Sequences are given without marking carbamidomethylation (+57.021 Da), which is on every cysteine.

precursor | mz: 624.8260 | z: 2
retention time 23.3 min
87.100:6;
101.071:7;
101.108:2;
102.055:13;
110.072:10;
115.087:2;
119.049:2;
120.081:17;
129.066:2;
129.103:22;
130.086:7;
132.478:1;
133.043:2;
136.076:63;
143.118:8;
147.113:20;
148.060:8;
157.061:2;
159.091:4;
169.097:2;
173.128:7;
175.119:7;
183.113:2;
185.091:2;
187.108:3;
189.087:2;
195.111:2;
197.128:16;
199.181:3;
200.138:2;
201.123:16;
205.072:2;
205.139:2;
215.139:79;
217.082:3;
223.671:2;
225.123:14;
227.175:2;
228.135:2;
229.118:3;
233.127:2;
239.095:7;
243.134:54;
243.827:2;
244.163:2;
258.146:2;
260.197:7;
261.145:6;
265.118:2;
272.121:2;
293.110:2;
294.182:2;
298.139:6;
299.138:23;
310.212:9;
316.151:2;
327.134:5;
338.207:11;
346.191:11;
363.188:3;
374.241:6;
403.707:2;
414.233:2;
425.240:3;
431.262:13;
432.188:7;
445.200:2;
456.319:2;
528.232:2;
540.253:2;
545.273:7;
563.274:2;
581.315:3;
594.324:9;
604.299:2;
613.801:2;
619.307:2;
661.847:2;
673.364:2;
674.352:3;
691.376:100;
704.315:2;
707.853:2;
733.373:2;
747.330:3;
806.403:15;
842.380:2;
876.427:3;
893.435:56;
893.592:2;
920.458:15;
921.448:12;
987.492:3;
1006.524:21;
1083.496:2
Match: ELISDPYGNLK 0.99
Elemental formula: C56H89N13O19 | Calculated mass: 1247.6398 Da | Intensity explained: 70% | Species: Homo sapiens | Precursor neutral mass: 1247.637 Da | Order not shown by the fragments: E1-L2
Peaks accounted for: {"691.376": "y6", "215.139": "a2", "136.076": "imm Y", "893.435": "y8", "243.134": "b2", "129.103": "y1-H2O", "1006.524": "y9", "147.113": "y1", "201.123": "int. IS", "806.403": "y7", "225.123": "b2-H2O", "431.262": "y4", "102.055": "a1", "346.191": "y6²⁺", "338.207": "b3-H2O", "594.324": "y5", "432.188": "int. PYGN", "260.197": "y2", "130.086": "y1-NH3", "545.273": "int. PYGNL", "173.128": "int. IS-CO", "374.241": "y3", "298.139": "int. ISD-H2O", "425.240": "b4-H2O", "199.181": "int. LI-CO", "674.352": "y6-NH3", "316.151": "int. ISD", "200.138": "int. NL-CO", "227.175": "int. LI", "414.233": "y4-NH3", "228.135": "int. NL", "183.113": "int. IS-H2O", "403.707": "y7²⁺", "101.108": "imm K"}

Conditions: The biological material was derived from Homo sapiens. Recorded for this sample: run type: fraction series; strain: Hep3B; material: cells; health: hepatocellular carcinoma; method: Q Exactive, data-dependent LC-MS/MS; fraction: fraction 23. Dissociation method: HCD.